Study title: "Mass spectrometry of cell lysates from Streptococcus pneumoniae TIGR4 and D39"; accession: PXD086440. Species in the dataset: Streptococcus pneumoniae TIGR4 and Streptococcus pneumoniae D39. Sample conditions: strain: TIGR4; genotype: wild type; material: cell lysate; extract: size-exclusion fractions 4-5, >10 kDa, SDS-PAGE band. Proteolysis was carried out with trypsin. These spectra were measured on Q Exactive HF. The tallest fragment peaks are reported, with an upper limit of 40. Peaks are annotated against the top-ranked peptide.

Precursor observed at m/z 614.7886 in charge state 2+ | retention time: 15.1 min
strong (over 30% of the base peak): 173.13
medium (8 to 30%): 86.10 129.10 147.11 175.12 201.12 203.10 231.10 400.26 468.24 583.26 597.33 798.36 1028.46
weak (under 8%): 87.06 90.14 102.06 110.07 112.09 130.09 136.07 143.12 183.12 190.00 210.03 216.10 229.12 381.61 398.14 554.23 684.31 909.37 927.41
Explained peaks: 86.10 = imm L/I, 87.06 = imm N, 129.10 = y1-H2O, 130.09 = y1-NH3, 136.07 = imm Y, 147.11 = y1, 173.13 = a2, 183.12 = b2-H2O, 201.12 = b2, 216.10 = int. NT, 468.24 = y4, 583.26 = y5, 684.31 = y6, 798.36 = y7, 909.37 = y8-H2O, 927.41 = y8, 1028.46 = y9
Candidates:
1) SITENTDGTYK 99%
Formula: C51H81N13O22 | Precursor error: +0.6 ppm | Matched intensity: 69% | Cleavages seen: 7 of 10 | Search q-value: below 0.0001 | Taxon: Streptococcus pneumoniae | Observed mass: 1227.563 Da | Residues whose order the peaks leave open: S1-I2, G8-Y10